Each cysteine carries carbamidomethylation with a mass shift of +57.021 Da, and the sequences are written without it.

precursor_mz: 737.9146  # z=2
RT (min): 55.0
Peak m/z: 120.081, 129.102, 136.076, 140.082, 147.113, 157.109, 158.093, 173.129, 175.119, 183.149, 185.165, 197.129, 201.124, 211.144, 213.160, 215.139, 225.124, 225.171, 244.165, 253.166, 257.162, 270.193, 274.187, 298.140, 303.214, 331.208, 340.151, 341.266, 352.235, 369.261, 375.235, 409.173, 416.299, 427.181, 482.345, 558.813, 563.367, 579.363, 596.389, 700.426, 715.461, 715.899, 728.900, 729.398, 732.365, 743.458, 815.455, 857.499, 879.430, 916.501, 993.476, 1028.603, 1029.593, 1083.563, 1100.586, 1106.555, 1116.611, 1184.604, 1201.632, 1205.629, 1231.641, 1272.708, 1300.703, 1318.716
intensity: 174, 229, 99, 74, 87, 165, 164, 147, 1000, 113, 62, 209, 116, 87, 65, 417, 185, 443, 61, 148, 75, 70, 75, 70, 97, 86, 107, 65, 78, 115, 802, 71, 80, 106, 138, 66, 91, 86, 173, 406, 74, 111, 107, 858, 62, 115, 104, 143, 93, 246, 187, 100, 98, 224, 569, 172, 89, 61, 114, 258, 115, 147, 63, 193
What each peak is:
- y1 +R, 175.119
- y2 +V, 274.187
- y3 +T, 375.235
- y6 +NQD, 732.365
- y7 +F, 879.430
- y8 +N, 993.476
- y9 +L, 1106.555
- y10 +V, 1205.629
- y11 +I, 1318.716
- b2 +RI, 270.193
- b3 +V, 369.261
- b4 +L, 482.345
- b5 +N, 596.389
- b6 +F, 743.458
- b7 +N, 857.499
- b9 +QD, 1100.586
- b10 +T, 1201.632
- b11 +V, 1300.703
- y1-H2O, 157.109
- y1-NH3, 158.093
- y2-NH3, 257.162
- b2-NH3, 253.166
- b3-NH3, 352.235
- b5-NH3, 579.363
- b9-NH3, 1083.563
- b10-NH3, 1184.604
- a3, 341.266
- a6, 715.461
- a11, 1272.708
- precursor-H2O²⁺, 728.900
- precursor-NH3²⁺, 729.398
- int TV-CO, 173.129
- int IV-CO, 185.165
- int TV, 201.124
- int IV, 213.160
- Imm-F, 120.081
Putative peptide: RIVLNFNQDTVR
Estimated confidence: 0.99
Also possible: none close
Mods: none | Monoisotopic mass: 1473.8052 Da | Explained intensity: 64% | Bonds covered: 10 of 11 | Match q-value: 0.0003 | Organism: Treponema denticola | Residues whose order the peaks leave open: Q8-D9

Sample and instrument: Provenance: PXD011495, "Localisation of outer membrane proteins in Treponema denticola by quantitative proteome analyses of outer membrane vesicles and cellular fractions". Source organism: Treponema denticola ATCC 35405. Sample conditions: strain: ATCC 35405. The protease used was trypsin. Instrument and fragmentation method: Q Exactive, HCD.